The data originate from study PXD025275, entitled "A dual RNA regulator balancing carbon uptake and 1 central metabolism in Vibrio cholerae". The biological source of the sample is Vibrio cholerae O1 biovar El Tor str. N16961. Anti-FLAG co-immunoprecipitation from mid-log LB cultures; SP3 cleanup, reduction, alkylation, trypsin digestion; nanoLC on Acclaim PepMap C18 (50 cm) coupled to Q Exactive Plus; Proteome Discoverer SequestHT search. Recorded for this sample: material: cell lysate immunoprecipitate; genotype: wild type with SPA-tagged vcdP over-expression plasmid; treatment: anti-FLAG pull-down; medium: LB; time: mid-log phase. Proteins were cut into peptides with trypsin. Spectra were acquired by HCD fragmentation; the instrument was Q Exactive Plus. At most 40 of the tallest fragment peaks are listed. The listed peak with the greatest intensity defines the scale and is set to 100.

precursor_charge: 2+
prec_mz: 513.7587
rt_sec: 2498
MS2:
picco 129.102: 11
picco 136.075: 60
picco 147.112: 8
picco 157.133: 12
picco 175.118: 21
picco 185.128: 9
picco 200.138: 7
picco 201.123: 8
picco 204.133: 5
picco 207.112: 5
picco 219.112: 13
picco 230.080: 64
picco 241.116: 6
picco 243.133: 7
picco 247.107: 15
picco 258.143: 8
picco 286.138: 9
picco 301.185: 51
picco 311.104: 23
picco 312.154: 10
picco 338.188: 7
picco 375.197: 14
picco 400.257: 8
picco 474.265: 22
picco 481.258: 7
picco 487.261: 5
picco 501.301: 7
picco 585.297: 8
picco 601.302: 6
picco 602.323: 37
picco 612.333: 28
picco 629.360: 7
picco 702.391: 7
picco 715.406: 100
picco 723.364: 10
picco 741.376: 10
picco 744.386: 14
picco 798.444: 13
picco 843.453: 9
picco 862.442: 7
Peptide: DGIEPDVPGK
Est. probability: 0.99
Modified residues: none
Formula: C44H71N11O17
Calculated mass: 1025.5029 Da
Share of listed intensity explained: 22%
Bonds covered: 7 of 9
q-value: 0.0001
Organism: Vibrio cholerae
Measured neutral mass: 1025.503 Da
Matched peaks:
* 129.102 = y1-H2O
* 147.112 = y1
* 204.133 = y2
* 258.143 = y5++
* 286.138 = b3
* 301.185 = y3
* 400.257 = y4
* 612.333 = y6
* 723.364 = y7-H2O
* 741.376 = y7